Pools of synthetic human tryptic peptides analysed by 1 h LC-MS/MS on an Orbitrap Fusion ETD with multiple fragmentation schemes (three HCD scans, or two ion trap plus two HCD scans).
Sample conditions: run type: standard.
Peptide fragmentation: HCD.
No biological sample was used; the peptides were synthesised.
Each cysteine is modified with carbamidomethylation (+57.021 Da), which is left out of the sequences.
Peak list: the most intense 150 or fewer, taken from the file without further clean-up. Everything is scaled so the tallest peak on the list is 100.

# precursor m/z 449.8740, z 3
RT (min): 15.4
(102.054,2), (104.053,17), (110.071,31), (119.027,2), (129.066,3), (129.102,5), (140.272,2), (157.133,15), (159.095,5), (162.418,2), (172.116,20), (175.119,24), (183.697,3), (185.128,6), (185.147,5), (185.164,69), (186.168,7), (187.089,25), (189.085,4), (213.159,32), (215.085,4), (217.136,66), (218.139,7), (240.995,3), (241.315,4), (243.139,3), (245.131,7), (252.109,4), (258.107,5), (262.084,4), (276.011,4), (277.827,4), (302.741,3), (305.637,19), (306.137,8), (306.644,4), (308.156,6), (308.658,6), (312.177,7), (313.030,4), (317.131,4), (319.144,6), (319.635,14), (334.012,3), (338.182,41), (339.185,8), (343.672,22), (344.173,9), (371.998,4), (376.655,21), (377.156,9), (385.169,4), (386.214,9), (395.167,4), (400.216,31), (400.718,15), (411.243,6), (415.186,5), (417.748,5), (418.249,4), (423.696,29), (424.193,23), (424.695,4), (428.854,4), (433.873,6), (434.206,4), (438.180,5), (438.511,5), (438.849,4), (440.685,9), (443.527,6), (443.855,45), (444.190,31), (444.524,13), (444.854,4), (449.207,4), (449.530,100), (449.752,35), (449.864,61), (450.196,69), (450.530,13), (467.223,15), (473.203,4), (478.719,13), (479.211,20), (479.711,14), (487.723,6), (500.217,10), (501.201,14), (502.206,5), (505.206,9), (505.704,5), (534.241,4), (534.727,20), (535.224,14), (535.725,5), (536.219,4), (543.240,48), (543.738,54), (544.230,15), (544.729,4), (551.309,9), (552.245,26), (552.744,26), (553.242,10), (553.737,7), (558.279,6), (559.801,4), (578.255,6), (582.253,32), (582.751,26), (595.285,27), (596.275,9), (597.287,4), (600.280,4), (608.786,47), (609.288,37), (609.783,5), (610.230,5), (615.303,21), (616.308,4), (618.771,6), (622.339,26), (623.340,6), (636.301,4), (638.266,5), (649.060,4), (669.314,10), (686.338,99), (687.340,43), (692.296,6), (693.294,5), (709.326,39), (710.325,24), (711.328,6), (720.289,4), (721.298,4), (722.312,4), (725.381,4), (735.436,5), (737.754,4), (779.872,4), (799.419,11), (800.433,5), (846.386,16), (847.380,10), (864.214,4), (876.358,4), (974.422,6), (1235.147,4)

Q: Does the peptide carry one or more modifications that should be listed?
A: Nope.

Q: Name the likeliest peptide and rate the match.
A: MIEQHNQEYR
Confidence in the match: 99%

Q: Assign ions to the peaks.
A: 175.119 (y1) | 338.182 (y2) | 467.223 (y3) | 595.285 (y4) | 709.326 (y5) | 846.386 (y6) | 423.696 (y6(2+)) | 487.723 (y7(2+)) | 552.245 (y8(2+)) | 608.786 (y9(2+)) | 245.131 (b2) | 578.255 (y4-NH3) | 692.296 (y5-NH3) | 415.186 (y6-NH3(2+)) | 478.719 (y7-H2O(2+)) | 479.211 (y7-NH3(2+)) | 543.240 (y8-H2O(2+)) | 543.738 (y8-NH3(2+)) | 600.280 (y9-NH3(2+)) | 217.136 (a2) | 377.156 (internal-EQH-H2O) | 395.167 (internal-EQH) | 102.054 (immonium E) | 104.053 (immonium M) | 110.071 (immonium H) | 218.139 (a2 M+1) | 339.185 (y2 M+1) | 479.711 (y7-NH3(2+) M+1) | 552.744 (y8(2+) M+1) | 553.242 (y8(2+) M+2) | 609.288 (y9(2+) M+1) | 693.294 (y5-NH3 M+1) | 710.325 (y5 M+1) | 711.328 (y5 M+2)

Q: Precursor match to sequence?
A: m/z calculated: 449.8752. Resulting error: -2.6 ppm.

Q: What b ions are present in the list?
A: b2.